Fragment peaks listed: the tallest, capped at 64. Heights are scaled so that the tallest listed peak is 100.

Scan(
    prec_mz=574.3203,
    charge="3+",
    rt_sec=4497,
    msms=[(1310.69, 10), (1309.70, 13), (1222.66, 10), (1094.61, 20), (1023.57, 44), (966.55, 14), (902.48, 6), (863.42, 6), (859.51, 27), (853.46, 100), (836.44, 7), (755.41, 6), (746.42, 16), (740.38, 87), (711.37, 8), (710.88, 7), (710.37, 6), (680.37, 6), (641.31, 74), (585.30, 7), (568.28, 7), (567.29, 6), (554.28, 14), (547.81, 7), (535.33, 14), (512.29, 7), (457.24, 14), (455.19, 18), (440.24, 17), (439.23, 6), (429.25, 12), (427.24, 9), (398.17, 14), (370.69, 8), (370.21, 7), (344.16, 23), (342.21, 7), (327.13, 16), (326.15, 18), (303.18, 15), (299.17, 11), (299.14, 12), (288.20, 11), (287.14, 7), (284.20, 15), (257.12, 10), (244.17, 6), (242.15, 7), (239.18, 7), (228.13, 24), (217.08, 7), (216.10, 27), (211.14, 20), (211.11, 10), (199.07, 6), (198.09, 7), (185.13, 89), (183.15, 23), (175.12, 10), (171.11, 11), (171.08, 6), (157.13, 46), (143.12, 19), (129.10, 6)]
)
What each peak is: [(175.12, "y1"), (303.18, "y3"), (440.24, "y4"), (554.28, "y5"), (641.31, "y6"), (740.38, "y7"), (370.69, "y7 2+"), (853.46, "y8"), (427.24, "y8 2+"), (966.55, "y9"), (1023.57, "y10"), (512.29, "y10 2+"), (1094.61, "y11"), (547.81, "y11 2+"), (1222.66, "y13"), (1309.70, "y14"), (185.13, "b2"), (284.20, "b3"), (755.41, "b9"), (836.44, "y8-NH3"), (710.37, "y15-H2O 2+"), (710.88, "y15-NH3 2+"), (680.37, "b8-H2O"), (157.13, "a2"), (143.12, "AV-CO internal"), (171.11, "AV internal"), (198.09, "QS-H2O internal"), (216.10, "QS internal"), (228.13, "VQ internal"), (242.15, "AGI internal"), (257.12, "GAAG internal"), (287.14, "SGAA internal"), (299.17, "AVQ internal"), (344.16, "QSGA internal")]
First choice: IAVQSGAAGIIVSNHGAR
Confidence in the match: 0.99
Runners-up: n/a
Modified residues: none
Precursor error: +0.6 ppm
Intensity explained: 70%
Bond coverage: 14 of 17
Residues the ladder does not order: I1-A2, G6-A7, G16-A17

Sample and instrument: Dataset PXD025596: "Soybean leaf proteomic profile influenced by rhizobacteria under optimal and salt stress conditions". Taxon: Glycine max. Recorded for this sample: material: leaf; setting: growth chamber, vermiculite; time: 28 days after planting. The proteins underwent trypsin digestion. Spectrometer: Q Exactive HF.